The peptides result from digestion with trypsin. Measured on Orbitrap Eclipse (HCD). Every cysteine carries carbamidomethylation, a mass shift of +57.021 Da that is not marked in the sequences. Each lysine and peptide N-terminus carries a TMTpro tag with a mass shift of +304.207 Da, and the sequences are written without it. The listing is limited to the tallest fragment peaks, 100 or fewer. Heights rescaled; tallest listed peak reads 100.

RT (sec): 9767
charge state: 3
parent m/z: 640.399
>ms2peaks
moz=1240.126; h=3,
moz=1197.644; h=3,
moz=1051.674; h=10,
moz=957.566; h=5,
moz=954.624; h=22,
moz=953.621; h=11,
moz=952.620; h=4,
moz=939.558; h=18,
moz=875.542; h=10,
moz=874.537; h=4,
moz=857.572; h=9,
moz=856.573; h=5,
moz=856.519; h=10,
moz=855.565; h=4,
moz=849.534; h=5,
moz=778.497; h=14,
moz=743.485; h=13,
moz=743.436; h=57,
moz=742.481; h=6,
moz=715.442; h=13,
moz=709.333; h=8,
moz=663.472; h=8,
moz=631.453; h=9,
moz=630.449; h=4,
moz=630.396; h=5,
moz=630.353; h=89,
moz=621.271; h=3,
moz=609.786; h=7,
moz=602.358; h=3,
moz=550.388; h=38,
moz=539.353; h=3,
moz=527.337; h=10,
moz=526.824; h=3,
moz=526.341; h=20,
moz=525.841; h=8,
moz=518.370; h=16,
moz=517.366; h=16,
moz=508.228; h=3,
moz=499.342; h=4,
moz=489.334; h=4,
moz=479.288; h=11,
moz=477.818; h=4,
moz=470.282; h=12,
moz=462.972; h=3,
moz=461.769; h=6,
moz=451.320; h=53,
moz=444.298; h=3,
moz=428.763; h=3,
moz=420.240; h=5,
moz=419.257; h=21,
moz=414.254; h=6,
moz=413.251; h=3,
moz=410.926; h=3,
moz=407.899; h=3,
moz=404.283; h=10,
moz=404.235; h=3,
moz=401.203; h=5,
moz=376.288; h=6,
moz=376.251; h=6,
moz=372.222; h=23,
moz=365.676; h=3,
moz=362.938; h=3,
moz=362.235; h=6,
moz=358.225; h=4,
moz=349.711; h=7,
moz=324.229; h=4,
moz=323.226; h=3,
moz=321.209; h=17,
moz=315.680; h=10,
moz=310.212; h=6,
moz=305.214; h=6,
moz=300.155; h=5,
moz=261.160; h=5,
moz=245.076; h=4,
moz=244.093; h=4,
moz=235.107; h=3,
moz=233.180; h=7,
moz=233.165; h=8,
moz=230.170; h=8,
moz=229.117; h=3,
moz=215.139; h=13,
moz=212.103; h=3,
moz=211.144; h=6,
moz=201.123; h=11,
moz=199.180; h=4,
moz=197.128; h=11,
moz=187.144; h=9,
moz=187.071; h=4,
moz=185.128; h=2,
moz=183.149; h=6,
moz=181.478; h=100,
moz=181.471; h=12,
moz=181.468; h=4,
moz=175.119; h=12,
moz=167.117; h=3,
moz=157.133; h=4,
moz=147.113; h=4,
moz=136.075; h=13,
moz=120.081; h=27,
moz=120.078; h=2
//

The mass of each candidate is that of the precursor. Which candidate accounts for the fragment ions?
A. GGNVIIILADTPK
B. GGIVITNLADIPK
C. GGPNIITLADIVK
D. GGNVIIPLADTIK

GGPNIITLADIVK, option C.

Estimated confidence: 0.99
Interpreted peaks: y1 451.32; y2 550.39; y3 663.47; y4 778.50; y5 849.53; b1 362.24; b2 419.26; b4 630.35; b5 743.44; b6 856.52; b7 957.57; b7-H2O 939.56; a4 602.36; a5 715.44; internal LAD 300.16; internal TLAD 401.20; whole tag 305.21